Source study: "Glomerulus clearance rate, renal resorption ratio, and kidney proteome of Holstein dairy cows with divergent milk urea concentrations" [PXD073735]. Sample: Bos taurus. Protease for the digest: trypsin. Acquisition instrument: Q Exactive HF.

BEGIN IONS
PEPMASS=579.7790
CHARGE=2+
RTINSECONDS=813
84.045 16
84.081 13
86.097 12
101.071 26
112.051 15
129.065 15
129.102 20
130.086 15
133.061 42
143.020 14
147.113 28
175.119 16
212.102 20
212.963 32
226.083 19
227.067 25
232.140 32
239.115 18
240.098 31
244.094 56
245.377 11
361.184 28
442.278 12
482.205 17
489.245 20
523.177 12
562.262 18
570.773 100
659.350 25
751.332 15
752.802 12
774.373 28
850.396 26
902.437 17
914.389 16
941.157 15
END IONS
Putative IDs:
1. QQQDGLQEGR (99%)
Mods: none
Chemical formula: C45H75N17O19
Precursor error: +0.8 ppm
Bond coverage: 7 of 9
Annotation:
- 84.045: Imm-E-H2O
- 86.097: Imm-L/I
- 101.071: a_1
- 175.119: y_1
- 232.140: y_2
- 239.115: b_2-H2O
- 240.098: b_2-NH3
- 244.094: int(QD)
- 361.184: y_3
- 482.205: b_4-H2O
- 489.245: y_4
- 570.773: prec-H2O++
- 659.350: y_6
- 774.373: y_7
- 902.437: y_8